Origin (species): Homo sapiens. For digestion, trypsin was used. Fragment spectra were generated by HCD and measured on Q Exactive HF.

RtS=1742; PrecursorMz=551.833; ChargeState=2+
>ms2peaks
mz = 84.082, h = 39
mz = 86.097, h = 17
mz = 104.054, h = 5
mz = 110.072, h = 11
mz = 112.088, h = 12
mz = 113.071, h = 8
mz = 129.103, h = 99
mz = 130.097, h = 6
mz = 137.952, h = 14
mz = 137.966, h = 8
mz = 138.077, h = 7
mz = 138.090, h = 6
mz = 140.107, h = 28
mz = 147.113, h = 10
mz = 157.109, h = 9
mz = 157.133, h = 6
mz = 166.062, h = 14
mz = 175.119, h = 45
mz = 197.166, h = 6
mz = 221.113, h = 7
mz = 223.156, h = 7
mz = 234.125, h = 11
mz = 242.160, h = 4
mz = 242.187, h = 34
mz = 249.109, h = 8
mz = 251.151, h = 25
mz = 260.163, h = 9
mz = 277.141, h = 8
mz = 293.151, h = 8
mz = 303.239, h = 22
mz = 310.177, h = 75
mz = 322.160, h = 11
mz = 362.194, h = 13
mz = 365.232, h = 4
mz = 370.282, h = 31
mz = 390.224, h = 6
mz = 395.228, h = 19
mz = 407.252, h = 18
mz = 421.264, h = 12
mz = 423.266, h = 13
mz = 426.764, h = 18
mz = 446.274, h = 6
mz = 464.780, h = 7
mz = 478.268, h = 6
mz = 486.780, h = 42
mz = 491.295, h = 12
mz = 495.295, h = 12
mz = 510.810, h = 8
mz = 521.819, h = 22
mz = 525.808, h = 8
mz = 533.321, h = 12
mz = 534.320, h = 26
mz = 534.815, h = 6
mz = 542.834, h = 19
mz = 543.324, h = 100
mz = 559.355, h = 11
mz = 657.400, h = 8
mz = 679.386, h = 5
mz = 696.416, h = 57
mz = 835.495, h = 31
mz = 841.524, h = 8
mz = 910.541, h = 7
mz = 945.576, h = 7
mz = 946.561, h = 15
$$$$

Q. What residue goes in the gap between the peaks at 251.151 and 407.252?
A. Between the peaks lies a gap of 156.101, matching arginine (R), for which the residue mass is 156.101.

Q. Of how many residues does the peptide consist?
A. 8 amino acid residues.

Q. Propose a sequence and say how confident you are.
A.
1. IHRHLK[Propionyl]SR (90%)

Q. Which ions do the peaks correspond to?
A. [(86.097, "Imm-L/I"), (110.072, "Imm-H"), (112.088, "Imm-R-NH3"), (157.109, "y1-H2O"), (175.119, "y1"), (223.156, "a2"), (251.151, "b2"), (390.224, "b3-NH3"), (407.252, "b3"), (421.264, "b6²⁺"), (426.764, "y6²⁺"), (446.274, "y3"), (464.780, "b7²⁺"), (486.780, "y7-NH3²⁺"), (495.295, "y7²⁺"), (542.834, "precursor-H2O²⁺"), (543.324, "precursor-NH3²⁺"), (559.355, "y4"), (657.400, "b5"), (679.386, "y5-NH3"), (696.416, "y5"), (835.495, "y6-NH3"), (841.524, "b6"), (910.541, "b7-H2O")]

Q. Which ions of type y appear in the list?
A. y1, y3, y4, y5, y6 and y7.

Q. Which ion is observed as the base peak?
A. That peak, m/z 543.324, is precursor-NH3²⁺: the whole peptide after loss of ammonia.

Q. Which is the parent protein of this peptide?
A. Histone H2A.Z (H2AZ1, P0C0S5), residues 33 to 40.